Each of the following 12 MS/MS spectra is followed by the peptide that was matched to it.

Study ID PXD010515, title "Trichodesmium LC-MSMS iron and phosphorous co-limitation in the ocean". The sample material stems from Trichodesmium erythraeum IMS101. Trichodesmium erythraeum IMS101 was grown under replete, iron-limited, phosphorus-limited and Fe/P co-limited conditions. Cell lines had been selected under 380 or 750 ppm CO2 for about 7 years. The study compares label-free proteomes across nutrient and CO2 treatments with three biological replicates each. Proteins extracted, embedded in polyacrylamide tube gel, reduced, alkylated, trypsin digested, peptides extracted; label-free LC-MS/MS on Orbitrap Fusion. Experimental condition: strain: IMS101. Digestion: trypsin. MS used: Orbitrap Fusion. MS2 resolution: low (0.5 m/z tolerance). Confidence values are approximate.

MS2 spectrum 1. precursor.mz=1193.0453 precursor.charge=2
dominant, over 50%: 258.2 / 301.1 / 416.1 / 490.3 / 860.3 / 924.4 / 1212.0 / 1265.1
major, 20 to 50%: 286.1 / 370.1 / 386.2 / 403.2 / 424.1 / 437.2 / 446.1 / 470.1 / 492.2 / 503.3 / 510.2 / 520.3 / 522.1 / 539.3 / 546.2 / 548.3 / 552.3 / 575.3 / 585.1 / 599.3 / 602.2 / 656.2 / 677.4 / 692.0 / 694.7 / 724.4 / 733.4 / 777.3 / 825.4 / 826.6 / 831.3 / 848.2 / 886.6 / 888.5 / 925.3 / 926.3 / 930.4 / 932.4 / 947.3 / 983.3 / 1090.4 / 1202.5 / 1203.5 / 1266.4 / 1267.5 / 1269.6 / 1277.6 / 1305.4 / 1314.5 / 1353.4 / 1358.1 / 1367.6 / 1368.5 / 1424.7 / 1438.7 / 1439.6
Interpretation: VWNGEDFVATGGEVM(+15.99)TWSQQK [very likely, 90%]
Formula: C105H153N27O35S
Intensity explained: 27%
Backbone bonds with an ion: 9 of 20
Protein: Hemolysin-type calcium-binding region (Tery_0419, Q119E3)
Observed mass: 2384.076 Da
Fragment annotation: a2 (258.2) | b2 (286.1) | y3 (403.2) | y4 (490.3) | y6 (777.3) | b7-NH3 (831.3) | b7 (848.2) | y7 (924.4) | y7 M+1 (925.3) | b8-NH3 (930.4) | b8 (947.3) | y11 (1266.4) | y11 M+1 (1267.5) | y12 (1367.6) | y12 M+1 (1368.5) | y13 (1438.7)

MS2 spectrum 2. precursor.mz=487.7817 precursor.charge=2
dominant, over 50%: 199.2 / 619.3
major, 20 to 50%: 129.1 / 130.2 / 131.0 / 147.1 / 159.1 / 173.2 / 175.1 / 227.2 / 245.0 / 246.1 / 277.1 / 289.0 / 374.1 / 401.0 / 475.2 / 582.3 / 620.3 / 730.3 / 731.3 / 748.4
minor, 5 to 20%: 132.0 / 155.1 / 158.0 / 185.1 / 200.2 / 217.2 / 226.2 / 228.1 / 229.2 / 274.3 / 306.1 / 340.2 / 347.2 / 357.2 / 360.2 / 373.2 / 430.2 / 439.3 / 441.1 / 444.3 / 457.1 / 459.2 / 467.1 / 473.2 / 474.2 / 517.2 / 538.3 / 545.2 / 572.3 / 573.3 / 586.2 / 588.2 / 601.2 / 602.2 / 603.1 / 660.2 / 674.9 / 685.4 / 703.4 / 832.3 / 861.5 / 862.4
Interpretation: LLEPFEVK [very likely, 90%]
Formula: C47H75N9O13
Intensity explained: 33%
Backbone bonds with an ion: 5 of 7
Observed mass: 973.549 Da
Fragment annotation: y1-H2O (129.1) | y1 (147.1) | a2 (199.2) | b2 (227.2) | y2 (246.1) | y3-H2O (357.2) | b5-H2O (582.3) | y5 (619.3) | y5 M+1 (620.3) | y6-H2O (730.3) | y6 (748.4) | y7 (861.5)

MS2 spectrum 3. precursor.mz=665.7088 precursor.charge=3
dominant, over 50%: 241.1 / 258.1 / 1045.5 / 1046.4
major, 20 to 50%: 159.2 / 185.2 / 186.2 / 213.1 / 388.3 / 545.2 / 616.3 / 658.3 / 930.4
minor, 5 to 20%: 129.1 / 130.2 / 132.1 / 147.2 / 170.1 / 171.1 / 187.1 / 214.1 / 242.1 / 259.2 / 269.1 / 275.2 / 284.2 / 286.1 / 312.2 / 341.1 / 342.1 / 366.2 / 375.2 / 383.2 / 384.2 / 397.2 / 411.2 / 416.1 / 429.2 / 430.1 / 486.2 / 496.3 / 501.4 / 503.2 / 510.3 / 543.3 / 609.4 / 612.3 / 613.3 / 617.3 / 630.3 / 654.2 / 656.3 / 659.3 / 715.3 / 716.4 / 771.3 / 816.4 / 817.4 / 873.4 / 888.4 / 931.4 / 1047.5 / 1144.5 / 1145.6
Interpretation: LVVALLPDESAATVIQNNK [near certain, 99%]
Formula: C88H151N23O29
Intensity explained: 31%
Backbone bonds with an ion: 12 of 18
Protein: Phosphonate ABC transporter, periplasmic phosphonate-binding protein (Tery_0366, Q119I9)
Observed mass: 1994.105 Da
Fragment annotation: y1 (147.2) | a2 (185.2) | b2 (213.1) | a3 (284.2) | b3 (312.2) | y3 (375.2) | b4 (383.2) | b5 (496.3) | y4 (503.2) | b10-H2O++ (510.3) | b6 (609.4) | y5 (616.3) | y6 (715.3) | y7 (816.4) | y10 (1045.5) | y10 M+1 (1046.4)

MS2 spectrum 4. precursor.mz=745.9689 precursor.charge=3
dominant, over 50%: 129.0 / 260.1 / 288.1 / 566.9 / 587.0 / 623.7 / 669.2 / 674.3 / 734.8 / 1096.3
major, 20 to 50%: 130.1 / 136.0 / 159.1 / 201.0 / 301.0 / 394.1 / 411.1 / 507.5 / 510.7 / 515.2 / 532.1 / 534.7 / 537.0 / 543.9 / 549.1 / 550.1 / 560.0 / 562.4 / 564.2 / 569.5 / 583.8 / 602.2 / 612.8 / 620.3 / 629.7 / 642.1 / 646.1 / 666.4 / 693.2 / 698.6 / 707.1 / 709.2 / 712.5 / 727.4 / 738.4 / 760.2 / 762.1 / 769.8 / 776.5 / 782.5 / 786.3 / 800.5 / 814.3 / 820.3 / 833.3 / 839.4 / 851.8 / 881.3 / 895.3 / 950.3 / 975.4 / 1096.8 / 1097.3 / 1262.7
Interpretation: TWSC(+57.02)YAGGEKPC(+57.02)GIC(+57.02)DSC(+57.02)K [near certain, 99%]
Formula: C91H138N26O32S4
Intensity explained: 32%
Backbone bonds with an ion: 11 of 18
Protein: 7-cyano-7-deazaguanine synthase (queC, Q114E1)
Observed mass: 2234.885 Da
Fragment annotation: y1-H2O (129.0) | immonium Y (136.0) | immonium W (159.1) | a2 (260.1) | b2 (288.1) | y3 (394.1) | y9++ (549.1) | y10++ (612.8) | y5 (669.2) | y18+++ (712.5) | y13++ (734.8) | y14++ (769.8) | y6 (782.5) | y7 (839.4) | y15++ (851.8) | y17++ (975.4) | y9 (1096.3)

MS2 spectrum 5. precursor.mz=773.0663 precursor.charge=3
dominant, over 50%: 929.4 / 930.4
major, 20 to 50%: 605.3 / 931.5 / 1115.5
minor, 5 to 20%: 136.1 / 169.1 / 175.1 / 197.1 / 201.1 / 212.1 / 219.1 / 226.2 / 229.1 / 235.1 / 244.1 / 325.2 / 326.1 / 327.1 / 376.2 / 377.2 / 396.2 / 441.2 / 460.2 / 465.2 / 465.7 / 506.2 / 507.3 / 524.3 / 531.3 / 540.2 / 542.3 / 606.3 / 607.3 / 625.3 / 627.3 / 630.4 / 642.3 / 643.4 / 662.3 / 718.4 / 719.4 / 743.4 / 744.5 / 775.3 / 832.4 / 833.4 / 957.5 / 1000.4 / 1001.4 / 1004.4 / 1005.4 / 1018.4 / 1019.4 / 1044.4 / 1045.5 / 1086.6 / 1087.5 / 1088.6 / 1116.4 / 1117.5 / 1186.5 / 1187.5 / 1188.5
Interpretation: AATLGGATFLDIAADPNLVEMAR [near certain, 99%]
Formula: C101H165N27O33S
Intensity explained: 61%
Backbone bonds with an ion: 14 of 22
Protein: DUF561 domain-containing protein (Tery_4571, Q10W27)
Observed mass: 2316.177 Da
Fragment annotation: y1 (175.1) | b3-H2O (226.2) | y2-NH3 (229.1) | b3 (244.1) | y3 (377.2) | b5-H2O (396.2) | y8++ (465.2) | y4 (506.2) | y4 M+1 (507.3) | b7-H2O (524.3) | b7 (542.3) | y5 (605.3) | y5 M+1 (606.3) | b8-H2O (625.3) | b8 (643.4) | y6 (718.4) | b16++ (743.4) | y7 (832.4) | y7 M+1 (833.4) | y8 (929.4) | y8 M+1 (930.4) | b11-H2O (1000.4) | b11 (1018.4) | b11 M+1 (1019.4) | y9 (1044.4) | y10 (1115.5) | y10 M+1 (1116.4) | y11 (1186.5) | y11 M+1 (1187.5)

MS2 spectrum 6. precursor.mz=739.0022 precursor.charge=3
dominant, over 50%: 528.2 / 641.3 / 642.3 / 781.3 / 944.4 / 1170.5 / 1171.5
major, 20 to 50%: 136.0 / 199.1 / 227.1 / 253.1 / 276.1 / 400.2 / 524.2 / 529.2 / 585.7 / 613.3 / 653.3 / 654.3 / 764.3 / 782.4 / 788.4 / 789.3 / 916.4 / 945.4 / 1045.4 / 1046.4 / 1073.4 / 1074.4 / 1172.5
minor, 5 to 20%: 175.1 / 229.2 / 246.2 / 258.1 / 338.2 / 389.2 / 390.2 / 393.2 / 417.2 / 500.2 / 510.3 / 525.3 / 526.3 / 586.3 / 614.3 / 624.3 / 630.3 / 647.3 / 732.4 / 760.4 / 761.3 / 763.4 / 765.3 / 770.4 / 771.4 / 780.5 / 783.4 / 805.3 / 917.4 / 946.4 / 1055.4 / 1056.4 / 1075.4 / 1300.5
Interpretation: DHFQLFQEPEYQEMFAR [near certain, 99%]
Formula: C101H139N25O30S
Intensity explained: 67%
Backbone bonds with an ion: 15 of 16
Protein: Nitrogenase molybdenum-iron protein beta chain (nifK, O84930)
Observed mass: 2213.985 Da
Fragment annotation: immonium Y (136.0) | y1 (175.1) | y2-NH3 (229.2) | y2 (246.2) | b2 (253.1) | y3 (393.2) | b3 (400.2) | a4 (500.2) | b4-H2O (510.3) | y4 (524.2) | y4 M+1 (525.3) | b4 (528.2) | b4 M+1 (529.2) | y9++ (585.7) | a5 (613.3) | b5-NH3 (624.3) | b5 (641.3) | b5 M+1 (642.3) | y5 (653.3) | a6 (760.4) | y6-H2O (763.4) | y6-NH3 (764.3) | b6-H2O (770.4) | b6-NH3 (771.4) | y6 (781.3) | y6 M+1 (782.4) | b6 (788.4) | b6 M+1 (789.3) | b7 (916.4) | b7 M+1 (917.4) | y7 (944.4) | b8 (1045.4) | b8 M+1 (1046.4) | y8-H2O (1055.4) | y8 (1073.4) | y9 (1170.5)

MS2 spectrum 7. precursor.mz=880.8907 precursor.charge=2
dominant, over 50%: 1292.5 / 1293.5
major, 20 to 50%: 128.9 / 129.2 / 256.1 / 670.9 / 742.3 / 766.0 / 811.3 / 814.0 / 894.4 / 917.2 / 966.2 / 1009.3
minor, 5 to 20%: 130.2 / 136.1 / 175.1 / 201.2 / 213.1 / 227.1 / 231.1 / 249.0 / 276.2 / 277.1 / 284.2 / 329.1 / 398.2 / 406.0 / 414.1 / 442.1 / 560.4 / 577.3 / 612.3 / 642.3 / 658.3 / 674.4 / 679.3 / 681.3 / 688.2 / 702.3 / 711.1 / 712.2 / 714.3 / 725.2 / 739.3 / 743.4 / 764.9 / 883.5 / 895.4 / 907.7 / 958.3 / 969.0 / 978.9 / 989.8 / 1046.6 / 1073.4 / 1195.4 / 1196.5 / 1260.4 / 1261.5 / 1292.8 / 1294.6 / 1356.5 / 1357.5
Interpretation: EFKPWDM(+15.99)SFWSER [very likely, 90%]
Formula: C82H109N19O23S
Intensity explained: 13%
Backbone bonds with an ion: 7 of 12
Protein: oligopeptidase A (Tery_4649, Q10VV5)
Observed mass: 1759.767 Da
Fragment annotation: y1 (175.1) | a2 (249.0) | b2 (277.1) | y4 (577.3) | b5 (688.2) | y6 (811.3) | y7 (958.3) | y8 (1073.4) | y10 (1356.5) | y10 M+1 (1357.5)

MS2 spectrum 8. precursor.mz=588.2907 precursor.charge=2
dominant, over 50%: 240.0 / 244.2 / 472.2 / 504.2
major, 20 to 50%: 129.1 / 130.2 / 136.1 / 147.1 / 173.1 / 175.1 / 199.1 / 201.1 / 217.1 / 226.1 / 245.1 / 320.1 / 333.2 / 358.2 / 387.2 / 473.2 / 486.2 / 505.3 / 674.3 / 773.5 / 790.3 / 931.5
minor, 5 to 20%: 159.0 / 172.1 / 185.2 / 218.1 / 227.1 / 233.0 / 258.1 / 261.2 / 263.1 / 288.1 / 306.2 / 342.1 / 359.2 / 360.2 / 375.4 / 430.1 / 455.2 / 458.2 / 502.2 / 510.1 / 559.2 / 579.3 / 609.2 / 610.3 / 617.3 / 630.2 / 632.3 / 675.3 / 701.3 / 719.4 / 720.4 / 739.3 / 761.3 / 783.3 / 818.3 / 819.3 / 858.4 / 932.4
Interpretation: (-17.03)-QQFDGLPYPK [near certain, 99%]
Formula: C56H78N12O16
Intensity explained: 32%
Backbone bonds with an ion: 7 of 9
Protein: Methyltransferase type 11 (Tery_2390, Q112G6)
Observed mass: 1174.567 Da
Fragment annotation: y1-H2O (129.1) | immonium Y (136.1) | y1 (147.1) | y2-H2O (226.1) | b2 (240.0) | y2 (244.2) | b3 (387.2) | b4 (502.2) | y4 (504.2) | b5 (559.2) | precursor-H2O++ (579.3) | y5 (617.3) | y6 (674.3) | y6 M+1 (675.3)

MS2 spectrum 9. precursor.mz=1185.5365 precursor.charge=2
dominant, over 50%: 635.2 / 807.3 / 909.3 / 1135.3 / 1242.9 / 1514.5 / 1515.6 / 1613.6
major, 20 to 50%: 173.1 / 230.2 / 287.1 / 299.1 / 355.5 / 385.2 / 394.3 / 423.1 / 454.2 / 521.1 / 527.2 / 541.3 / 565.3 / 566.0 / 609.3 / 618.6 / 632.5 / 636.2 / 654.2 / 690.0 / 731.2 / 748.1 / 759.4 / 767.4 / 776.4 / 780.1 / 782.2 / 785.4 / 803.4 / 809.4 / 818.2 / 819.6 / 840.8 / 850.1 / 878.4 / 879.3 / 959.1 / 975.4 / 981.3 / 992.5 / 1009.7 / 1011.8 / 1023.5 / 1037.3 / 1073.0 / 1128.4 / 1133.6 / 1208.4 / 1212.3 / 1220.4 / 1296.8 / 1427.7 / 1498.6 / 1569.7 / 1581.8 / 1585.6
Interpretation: SILEGTALASYEEQAGDNC(+57.02)WR [near certain, 99%]
Formula: C100H152N28O37S
Intensity explained: 32%
Backbone bonds with an ion: 9 of 20
Protein: Uncharacterized protein (Tery_0869, Q117Q0)
Observed mass: 2369.058 Da
Fragment annotation: a2 (173.1) | y3 (521.1) | y4 (635.2) | y4 M+1 (636.2) | b7-H2O (654.2) | b8-H2O (767.4) | b8 (785.4) | y6 (807.3) | y14-H2O++ (840.8) | y14++ (850.1) | y7 (878.4) | y9 (1135.3) | y11 (1427.7) | y12 (1514.5) | y12 M+1 (1515.6) | y13 (1585.6)

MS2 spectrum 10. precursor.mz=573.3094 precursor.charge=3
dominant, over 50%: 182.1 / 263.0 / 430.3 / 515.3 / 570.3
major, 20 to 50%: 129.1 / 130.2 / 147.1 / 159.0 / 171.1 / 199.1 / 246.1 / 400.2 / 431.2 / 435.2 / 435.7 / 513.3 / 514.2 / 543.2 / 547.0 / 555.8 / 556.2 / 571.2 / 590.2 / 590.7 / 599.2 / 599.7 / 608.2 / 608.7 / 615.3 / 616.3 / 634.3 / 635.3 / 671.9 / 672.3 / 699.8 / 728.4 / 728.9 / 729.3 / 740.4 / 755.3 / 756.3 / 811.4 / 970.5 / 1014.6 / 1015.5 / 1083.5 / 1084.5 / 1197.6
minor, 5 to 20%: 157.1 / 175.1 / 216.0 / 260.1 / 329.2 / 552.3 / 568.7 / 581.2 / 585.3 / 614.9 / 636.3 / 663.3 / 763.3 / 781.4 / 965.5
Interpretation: DM(+15.99)INTLGIGREEILK [very likely, 90%]
Formula: C73H128N20O25S
Intensity explained: 17%
Backbone bonds with an ion: 7 of 14
Protein: Phosphonate ABC transporter, periplasmic phosphonate-binding protein (Tery_4993, Q10V17)
Observed mass: 1716.906 Da
Fragment annotation: y1-H2O (129.1) | y1 (147.1) | y2 (260.1) | b2 (263.0) | b11-H2O++ (599.7) | b11++ (608.7) | y11++ (615.3) | y12++ (672.3) | y13++ (728.9) | y9 (1014.6)

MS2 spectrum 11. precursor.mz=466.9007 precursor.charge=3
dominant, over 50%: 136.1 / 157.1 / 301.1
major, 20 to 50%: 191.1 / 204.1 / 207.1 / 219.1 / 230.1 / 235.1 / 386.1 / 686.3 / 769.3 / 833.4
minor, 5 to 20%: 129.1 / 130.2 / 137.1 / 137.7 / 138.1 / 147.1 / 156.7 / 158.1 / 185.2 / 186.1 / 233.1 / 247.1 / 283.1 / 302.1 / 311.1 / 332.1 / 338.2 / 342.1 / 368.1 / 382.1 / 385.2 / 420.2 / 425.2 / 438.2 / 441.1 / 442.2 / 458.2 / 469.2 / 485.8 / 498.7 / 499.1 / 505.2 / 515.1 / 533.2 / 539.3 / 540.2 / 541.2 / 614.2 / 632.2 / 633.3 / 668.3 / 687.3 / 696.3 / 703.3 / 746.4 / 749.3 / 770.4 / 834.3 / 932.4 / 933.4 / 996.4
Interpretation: ALFAYM(+15.99)FTHPGK [near certain, 99%]
Formula: C67H95N15O16S
Intensity explained: 49%
Backbone bonds with an ion: 10 of 11
Protein: 1,4-alpha-glucan branching enzyme GlgB (glgB, Q114I1)
Observed mass: 1397.680 Da
Fragment annotation: immonium Y (136.1) | y1 (147.1) | a2 (157.1) | b2 (185.2) | y2 (204.1) | y3-H2O (283.1) | y3 (301.1) | b3 (332.1) | b4-H2O (385.2) | y4-H2O (420.2) | y4 (438.2) | y8++ (498.7) | y5 (539.3) | y5 M+1 (540.2) | y6-H2O (668.3) | y6 (686.3) | y6 M+1 (687.3) | y7 (833.4) | y7 M+1 (834.3) | y8 (996.4)

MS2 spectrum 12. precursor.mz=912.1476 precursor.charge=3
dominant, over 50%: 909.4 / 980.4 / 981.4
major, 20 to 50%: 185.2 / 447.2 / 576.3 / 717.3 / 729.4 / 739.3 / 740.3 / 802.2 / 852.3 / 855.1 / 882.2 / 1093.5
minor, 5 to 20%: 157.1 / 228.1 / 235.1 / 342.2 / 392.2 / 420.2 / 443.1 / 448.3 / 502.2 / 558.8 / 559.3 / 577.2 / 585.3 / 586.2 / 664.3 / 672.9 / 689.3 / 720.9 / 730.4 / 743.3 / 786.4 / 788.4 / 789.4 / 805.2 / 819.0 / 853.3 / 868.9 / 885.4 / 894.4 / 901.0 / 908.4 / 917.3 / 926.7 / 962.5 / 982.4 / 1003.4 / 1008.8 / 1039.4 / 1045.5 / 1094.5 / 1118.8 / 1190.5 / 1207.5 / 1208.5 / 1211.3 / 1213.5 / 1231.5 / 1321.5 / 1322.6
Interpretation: IALPANHPSLATNLNNLAGLYESQGR [very likely, 90%]
Formula: C119H192N36O38
Intensity explained: 52%
Backbone bonds with an ion: 12 of 25
Protein: Tetratricopeptide TPR_2 (Tery_1102, Q116V7)
Observed mass: 2733.421 Da
Fragment annotation: a2 or y1-H2O (157.1) | b2 (185.2) | y3-H2O (342.2) | y4 (447.2) | y5 (576.3) | y5 M+1 (577.2) | a7 (689.3) | b7 (717.3) | y6 (739.3) | y6 M+1 (740.3) | a8 (786.4) | y7 (852.3) | y7 M+1 (853.3) | y8 (909.4) | y17++ (917.3) | y9 (980.4) | y9 M+1 (981.4) | y10 (1093.5) | y10 M+1 (1094.5) | y11-NH3 (1190.5) | y11 (1207.5) | y12 (1321.5) | y12 M+1 (1322.6)